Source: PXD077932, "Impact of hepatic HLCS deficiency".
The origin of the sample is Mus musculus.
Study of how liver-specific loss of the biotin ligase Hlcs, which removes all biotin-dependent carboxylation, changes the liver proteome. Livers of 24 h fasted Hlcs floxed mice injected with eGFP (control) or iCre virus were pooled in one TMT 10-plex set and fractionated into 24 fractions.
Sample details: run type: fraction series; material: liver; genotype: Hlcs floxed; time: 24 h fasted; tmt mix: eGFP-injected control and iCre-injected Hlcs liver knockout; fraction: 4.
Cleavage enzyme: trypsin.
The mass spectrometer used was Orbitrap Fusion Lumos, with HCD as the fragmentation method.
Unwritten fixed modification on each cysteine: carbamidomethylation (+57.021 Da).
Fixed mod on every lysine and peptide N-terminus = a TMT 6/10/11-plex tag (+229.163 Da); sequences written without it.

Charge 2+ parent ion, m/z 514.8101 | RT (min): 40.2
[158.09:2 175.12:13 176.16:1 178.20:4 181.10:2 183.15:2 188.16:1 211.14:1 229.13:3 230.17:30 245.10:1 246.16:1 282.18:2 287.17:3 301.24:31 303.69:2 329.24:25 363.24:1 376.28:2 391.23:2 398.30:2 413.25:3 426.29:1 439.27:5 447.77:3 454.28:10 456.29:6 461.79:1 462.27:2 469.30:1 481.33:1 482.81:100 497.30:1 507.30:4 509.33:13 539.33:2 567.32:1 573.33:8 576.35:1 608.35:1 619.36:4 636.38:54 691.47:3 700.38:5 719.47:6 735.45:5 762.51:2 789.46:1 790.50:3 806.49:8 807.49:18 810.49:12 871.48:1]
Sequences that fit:
#1 VPM(ox)PLAR, very strong
Modified residues: oxidation on M3 | Calculated mass: 1027.6051 Da | Mass error: +0.5 ppm | Share of listed intensity explained: 74% | Bond coverage: 5 of 6 | Protein: Cytochrome P450 4A10 (Cyp4a10, O88833) | Residues: 486-492 | Neutral mass: 1027.606 Da | Stretches of unproven order: P4-L5
Peak assignments: y1-NH3 (158.09), y1 (175.12), y2-NH3 (229.13), cleaved tag (230.17), y2 (246.16), PLA internal (282.18), a1 (301.24), b1 (329.24), a2 (398.30), b2 (426.29), y4-NH3 (439.27), y4 (456.29), prec-CH4SO++ (482.81), b3-CH4SO (509.33), y5-CH4SO (539.33), b3 (573.33), y6-CH4SO (636.38), y6 (700.38), b5-CH4SO (719.47), b6-CH4SO (790.50)